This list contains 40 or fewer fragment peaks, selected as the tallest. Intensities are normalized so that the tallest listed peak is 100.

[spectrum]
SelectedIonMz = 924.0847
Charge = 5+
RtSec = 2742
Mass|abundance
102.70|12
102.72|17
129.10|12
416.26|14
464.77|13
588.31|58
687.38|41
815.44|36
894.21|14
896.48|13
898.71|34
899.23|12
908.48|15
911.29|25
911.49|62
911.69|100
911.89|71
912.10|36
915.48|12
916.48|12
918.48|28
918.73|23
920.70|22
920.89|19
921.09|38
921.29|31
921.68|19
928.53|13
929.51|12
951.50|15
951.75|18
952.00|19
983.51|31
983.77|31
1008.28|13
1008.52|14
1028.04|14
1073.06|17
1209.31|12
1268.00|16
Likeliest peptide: M[+15.9949]NLRPEEISSIIRQQIEKYQAQIEM[+15.9949]RDVGTVIQVGDGIAR
Probability correct: 0.60
Other contenders: none in contention
Observed mass: 4615.387 Da
Peak annotations: 416.26 y4+; 588.31 y6+; 687.38 y7+; 815.44 y8+; 928.53 y9+; 464.77 y9++; 916.48 y17++; 1268.00 b32+++; 911.49 y9-NH3+; 1028.04 y19-H2O++; 911.29 p-CH4SO^5

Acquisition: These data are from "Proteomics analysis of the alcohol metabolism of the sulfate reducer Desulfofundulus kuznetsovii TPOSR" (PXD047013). Sample source (organism): Desulfofundulus sp. TPOSR. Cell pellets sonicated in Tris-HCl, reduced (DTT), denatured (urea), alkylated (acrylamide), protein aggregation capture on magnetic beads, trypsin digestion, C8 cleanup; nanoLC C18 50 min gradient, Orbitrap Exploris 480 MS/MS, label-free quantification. Sample conditions: strain: TPOSR (DSM 110707); genome: GCF_011393055.1; material: cells; treatment: lactate (20 mM) as electron donor; time: mid-exponential phase. The digest was prepared with trypsin. Instrument: Orbitrap Exploris 480 (fragmentation by HCD).